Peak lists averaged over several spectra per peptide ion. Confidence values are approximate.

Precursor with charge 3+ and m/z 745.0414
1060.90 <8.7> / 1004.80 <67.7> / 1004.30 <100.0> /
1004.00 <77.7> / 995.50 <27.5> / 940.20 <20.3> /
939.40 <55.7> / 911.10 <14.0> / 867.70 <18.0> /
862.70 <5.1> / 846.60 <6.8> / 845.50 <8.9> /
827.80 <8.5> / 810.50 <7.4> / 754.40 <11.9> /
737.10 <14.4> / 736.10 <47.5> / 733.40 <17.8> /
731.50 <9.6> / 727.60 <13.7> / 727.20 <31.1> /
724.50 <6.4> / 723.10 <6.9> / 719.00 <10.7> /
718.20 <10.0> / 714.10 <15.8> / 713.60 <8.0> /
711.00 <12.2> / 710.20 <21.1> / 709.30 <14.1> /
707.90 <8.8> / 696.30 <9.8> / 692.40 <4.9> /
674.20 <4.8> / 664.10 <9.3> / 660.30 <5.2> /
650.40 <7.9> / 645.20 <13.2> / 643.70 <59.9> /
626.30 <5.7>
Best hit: LLEGSNISGVETSHYNAQSVK (prob. 0.90)
Mods: none; Chemical formula: C95H153N27O35
Identified fragments:
1060.90 <8.7> "y20^2+" / 1004.80 <67.7> "unknown" / 1004.30 <100.0> "y19^2+" /
1004.00 <77.7> "unknown" / 995.50 <27.5> "unknown" / 940.20 <20.3> "unknown" /
939.40 <55.7> "y18^2+" / 911.10 <14.0> "y17^2+" / 867.70 <18.0> "y16^2+" /
862.70 <5.1> "unknown" / 846.60 <6.8> "unknown" / 845.50 <8.9> "unknown" /
827.80 <8.5> "unknown" / 810.50 <7.4> "y15^2+" / 754.40 <11.9> "unknown" /
737.10 <14.4> "unknown" / 736.10 <47.5> "unknown" / 733.40 <17.8> "unknown" /
731.50 <9.6> "unknown" / 727.60 <13.7> "unknown" / 727.20 <31.1> "b7" /
724.50 <6.4> "unknown" / 723.10 <6.9> "unknown" / 719.00 <10.7> "unknown" /
718.20 <10.0> "unknown" / 714.10 <15.8> "unknown" / 713.60 <8.0> "unknown" /
711.00 <12.2> "unknown" / 710.20 <21.1> "unknown" / 709.30 <14.1> "b7-18" /
707.90 <8.8> "unknown" / 696.30 <9.8> "unknown" / 692.40 <4.9> "unknown" /
674.20 <4.8> "unknown" / 664.10 <9.3> "unknown" / 660.30 <5.2> "unknown" /
650.40 <7.9> "unknown" / 645.20 <13.2> "unknown" / 643.70 <59.9> "unknown" /
626.30 <5.7> "unknown"

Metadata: Source species: Schizosaccharomyces pombe. Fragmentation mode: CID. Low-resolution MS/MS; allow 0.5 m/z on fragment masses.